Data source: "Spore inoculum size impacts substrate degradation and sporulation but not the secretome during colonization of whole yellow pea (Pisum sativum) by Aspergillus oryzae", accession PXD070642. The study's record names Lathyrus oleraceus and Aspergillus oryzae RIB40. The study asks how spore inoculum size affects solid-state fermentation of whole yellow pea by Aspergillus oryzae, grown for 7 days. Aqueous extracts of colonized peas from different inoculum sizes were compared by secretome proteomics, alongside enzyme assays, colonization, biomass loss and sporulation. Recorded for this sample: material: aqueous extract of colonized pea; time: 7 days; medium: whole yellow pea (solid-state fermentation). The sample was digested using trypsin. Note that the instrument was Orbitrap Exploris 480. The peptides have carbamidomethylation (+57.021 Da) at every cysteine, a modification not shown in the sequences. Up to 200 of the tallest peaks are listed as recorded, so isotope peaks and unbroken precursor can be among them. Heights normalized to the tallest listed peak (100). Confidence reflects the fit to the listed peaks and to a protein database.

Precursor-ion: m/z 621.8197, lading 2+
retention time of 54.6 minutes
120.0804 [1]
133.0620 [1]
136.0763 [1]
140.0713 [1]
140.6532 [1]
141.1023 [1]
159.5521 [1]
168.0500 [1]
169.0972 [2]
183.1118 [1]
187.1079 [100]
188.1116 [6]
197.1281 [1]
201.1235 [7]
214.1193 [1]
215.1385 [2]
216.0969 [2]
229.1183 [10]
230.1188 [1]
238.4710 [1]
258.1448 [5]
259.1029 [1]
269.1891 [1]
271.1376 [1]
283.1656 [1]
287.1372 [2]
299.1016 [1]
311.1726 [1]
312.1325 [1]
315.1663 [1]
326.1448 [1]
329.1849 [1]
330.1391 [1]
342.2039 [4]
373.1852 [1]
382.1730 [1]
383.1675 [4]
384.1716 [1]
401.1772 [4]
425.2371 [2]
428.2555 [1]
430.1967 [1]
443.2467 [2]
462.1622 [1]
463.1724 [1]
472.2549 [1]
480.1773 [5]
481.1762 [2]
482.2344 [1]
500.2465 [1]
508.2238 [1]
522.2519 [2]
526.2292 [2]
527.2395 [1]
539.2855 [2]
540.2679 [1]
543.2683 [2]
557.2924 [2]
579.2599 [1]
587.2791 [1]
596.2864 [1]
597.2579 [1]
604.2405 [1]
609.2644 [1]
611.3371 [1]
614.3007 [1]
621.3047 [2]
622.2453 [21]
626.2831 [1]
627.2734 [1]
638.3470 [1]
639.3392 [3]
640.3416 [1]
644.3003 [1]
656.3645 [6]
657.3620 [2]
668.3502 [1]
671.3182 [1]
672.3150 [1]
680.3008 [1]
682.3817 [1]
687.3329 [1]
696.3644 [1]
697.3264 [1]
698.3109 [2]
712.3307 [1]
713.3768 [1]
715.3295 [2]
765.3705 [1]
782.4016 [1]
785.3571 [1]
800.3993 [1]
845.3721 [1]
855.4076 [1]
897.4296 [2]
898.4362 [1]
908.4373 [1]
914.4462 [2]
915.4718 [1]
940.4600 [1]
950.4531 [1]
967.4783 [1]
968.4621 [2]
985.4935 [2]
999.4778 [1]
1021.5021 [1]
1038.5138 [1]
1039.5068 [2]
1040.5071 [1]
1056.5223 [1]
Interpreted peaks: 169.0972 y2-H2O | 187.1079 y2 | 188.1116 y2 isotope | 197.1281 LT-H2O internal | 201.1235 a2 | 214.1193 NV internal | 215.1385 LT internal | 216.0969 TN internal | 229.1183 b2 | 258.1448 y3 | 259.1029 GSGG internal | 271.1376 NVG internal | 311.1726 y4-H2O | 315.1663 TNV internal | 329.1849 y4 | 342.2039 b3 | 425.2371 b4-H2O | 443.2467 b4 | 539.2855 b5-H2O | 540.2679 b5-NH3 | 557.2924 b5 | 587.2791 y8 | 638.3470 b6-H2O | 639.3392 b6-NH3 | 640.3416 b6-NH3 isotope | 656.3645 b6 | 657.3620 b6 isotope | 696.3644 b7-NH3 | 713.3768 b7 | 782.4016 b8-H2O | 800.3993 b8 | 897.4296 b10-NH3 | 898.4362 b10-NH3 isotope | 914.4462 b10 | 967.4783 b11-H2O | 968.4621 b11-NH3 | 985.4935 b11 | 1038.5138 b12-H2O | 1039.5068 b12-NH3 | 1040.5071 b12-NH3 isotope | 1056.5223 b12
Best candidate: DLLTNVGSGGAAPA (99%)
Modified residues: none
Chemical formula: C52H87N15O20
Calculated mass: 1241.6252 Da
Error: -0.3 ppm
Share of listed intensity explained: 67%
Cleavages seen: 10 of 13
Taxon: Aspergillus oryzae
Order not fixed by the main ion series: D1-L2, P13-A14